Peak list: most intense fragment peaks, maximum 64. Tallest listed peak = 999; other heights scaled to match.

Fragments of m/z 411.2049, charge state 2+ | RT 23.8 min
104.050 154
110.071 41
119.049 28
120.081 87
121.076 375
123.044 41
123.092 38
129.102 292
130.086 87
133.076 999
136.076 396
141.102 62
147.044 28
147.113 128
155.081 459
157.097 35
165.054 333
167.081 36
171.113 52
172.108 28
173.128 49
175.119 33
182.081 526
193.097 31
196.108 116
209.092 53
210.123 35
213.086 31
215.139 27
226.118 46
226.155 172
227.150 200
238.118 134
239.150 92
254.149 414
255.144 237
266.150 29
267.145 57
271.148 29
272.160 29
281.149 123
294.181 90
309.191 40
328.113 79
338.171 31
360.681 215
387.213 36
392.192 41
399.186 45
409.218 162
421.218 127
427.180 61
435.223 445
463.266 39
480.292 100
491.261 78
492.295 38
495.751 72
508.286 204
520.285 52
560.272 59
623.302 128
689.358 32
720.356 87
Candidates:
* TPDDVFK (high, 90%)
Modified residues: none; Molecular formula: C37H56N8O13; Theoretical neutral mass: 820.3967 Da; Precursor mass error: -1.7 ppm; Bond coverage: 4 of 6; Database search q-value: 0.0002; Source protein: Glutamine synthetase (glnA1, P9WN39); Species: Mycobacterium tuberculosis; Precursor neutral mass: 820.395 Da
Fragment annotation: 147.113 = y1; 294.181 = y2; 623.302 = y5; 720.356 = y6; 360.681 = y6^2; 129.102 = y1-H2O; 130.086 = y1-NH3; 171.113 = a2; 120.081 = imm F

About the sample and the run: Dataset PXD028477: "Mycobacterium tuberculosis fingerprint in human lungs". Species in the dataset: Homo sapiens and Mycobacterium tuberculosis H37Rv. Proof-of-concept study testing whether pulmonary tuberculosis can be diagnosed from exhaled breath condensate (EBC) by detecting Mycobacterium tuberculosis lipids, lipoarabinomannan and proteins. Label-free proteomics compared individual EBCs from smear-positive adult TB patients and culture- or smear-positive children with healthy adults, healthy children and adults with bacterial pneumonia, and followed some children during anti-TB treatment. Conditions of this sample: material: exhaled breath condensate; extract: total protein, trypsin digest. Proteins were cut into peptides with trypsin. MS instrument: Q Exactive HF-X.